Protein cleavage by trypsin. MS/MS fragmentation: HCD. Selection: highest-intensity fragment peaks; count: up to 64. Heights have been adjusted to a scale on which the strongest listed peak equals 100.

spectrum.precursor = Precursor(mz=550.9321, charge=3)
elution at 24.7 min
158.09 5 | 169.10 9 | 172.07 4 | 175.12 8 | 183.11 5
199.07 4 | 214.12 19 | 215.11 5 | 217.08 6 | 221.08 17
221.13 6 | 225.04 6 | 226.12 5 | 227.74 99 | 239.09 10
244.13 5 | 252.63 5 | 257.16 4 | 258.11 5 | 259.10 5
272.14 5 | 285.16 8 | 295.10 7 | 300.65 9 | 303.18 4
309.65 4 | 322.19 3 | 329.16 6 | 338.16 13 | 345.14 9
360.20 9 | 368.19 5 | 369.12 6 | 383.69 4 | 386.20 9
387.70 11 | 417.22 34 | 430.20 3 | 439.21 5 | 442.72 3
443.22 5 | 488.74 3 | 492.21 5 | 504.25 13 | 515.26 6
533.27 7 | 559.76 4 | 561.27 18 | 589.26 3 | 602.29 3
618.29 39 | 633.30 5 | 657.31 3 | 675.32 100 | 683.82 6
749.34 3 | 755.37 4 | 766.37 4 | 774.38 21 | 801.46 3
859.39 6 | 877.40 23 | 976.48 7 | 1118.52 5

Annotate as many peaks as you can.
y1 +R (175.12); y3 +AG (303.18); y4 +G (360.20); y5 +G (417.22); y6 +S (504.25); y6++ (252.63); y7 +G (561.27); y8 +G (618.29); y8++ (309.65); y9 +G (675.32); y9++ (338.16); y10 +V (774.38); y10++ (387.70); y13 +SEQ (1118.52); y13++ (559.76); y14++ +F (633.30); y15++ +T (683.82); b3 +AAA (214.12); b4 +A (285.16); b5 +T (386.20); b6 +F (533.27); b8 +SE (749.34); b9 +Q (877.40); b10 +V (976.48); y1-NH3 (158.09); y2-NH3 (215.11); y7-H2O++ (272.14); y8-H2O++ (300.65); y9-H2O (657.31); y9-H2O++ (329.16); y11-H2O++ (442.72); b5-H2O (368.19); b6-H2O (515.26); b7-H2O (602.29); b9-H2O (859.39); a4 (257.16); GGG internal (172.07); SE-H2O internal (199.07); SE internal (217.08); AAT-H2O internal (226.12); AAT internal (244.13); EQ internal (258.11); GGGS internal (259.10); SEQ internal (345.14); FSEQ internal (492.21)

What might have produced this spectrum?
AAAATFSEQVGGGSGGAGR
Confidence: 99%

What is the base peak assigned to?
m/z 675.32 represents y9, namely the last 9 residues (GGGSGGAGR), charge 1+.

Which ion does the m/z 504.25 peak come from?
The ion observed at m/z 504.25 is y6. It represents the last 6 residues (SGGAGR), charge 1+.

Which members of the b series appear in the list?
b3, b4, b5, b6, b8, b9 and b10.